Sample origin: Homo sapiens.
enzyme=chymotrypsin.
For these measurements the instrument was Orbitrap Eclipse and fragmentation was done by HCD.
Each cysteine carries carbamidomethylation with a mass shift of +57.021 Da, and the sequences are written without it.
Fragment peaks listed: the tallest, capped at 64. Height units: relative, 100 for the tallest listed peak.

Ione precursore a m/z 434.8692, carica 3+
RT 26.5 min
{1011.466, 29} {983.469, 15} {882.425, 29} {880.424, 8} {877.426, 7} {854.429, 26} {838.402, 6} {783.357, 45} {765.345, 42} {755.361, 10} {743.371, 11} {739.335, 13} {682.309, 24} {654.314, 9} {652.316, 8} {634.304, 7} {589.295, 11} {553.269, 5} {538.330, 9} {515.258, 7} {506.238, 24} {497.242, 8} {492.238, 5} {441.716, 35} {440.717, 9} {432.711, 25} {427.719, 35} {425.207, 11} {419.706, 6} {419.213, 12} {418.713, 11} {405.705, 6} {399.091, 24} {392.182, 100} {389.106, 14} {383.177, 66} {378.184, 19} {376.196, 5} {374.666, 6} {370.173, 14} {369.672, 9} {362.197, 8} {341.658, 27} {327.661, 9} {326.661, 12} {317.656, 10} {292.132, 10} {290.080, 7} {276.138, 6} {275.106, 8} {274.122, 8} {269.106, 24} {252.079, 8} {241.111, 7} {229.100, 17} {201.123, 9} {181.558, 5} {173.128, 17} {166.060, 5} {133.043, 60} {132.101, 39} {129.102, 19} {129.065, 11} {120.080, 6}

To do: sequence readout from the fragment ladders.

With a charge of 3+, the precursor at m/z 434.8692 amounts to 1301.586 Da as a neutral molecule.

The b series is read from the N-terminus and starts from a proton (1.007):
b2 269.106: +268.099 = a gap consistent with H + M
b3 425.207: +156.101 = R
b4 553.269: +128.062 = Q
b5 682.309: +129.040 = E
b6 783.357: +101.048 = T
b7 882.425: +99.068 = V
b8 1011.466: +129.041 = E
The last b ion falls 273.12 short of MH+ minus water, which corresponds to a gap consistent with C(+57.02) + L/I, or S + W

From these steps alone: [268.099]RQETVE[273.12].

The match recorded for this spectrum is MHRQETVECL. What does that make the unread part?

The gap of 268.099 is MH, calculated 268.099.
The gap of 273.12 is C[Carbamidomethyl]L, calculated 273.115.
Peptide mass: 1301.586 Da (calculated).

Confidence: confident, 99%
Assignments:
ion	m/z
y1	132.101
y2	292.132
b2	269.106
b3	425.207
b4	553.269
b5	682.309
b5^2	341.658
b6	783.357
b6^2	392.182
b7	882.425
b7^2	441.716
b8	1011.466
b8^2	506.238
y2-H2O	274.122
b6-H2O	765.345
b6-H2O^2	383.177
b7-H2O^2	432.711
a2	241.111
a5	654.314
a6	755.361
a7	854.429
a8	983.469
TV-CO internal	173.128
TV internal	201.123
EC internal	290.080
RQET internal	515.258
immonium C(cam)	133.043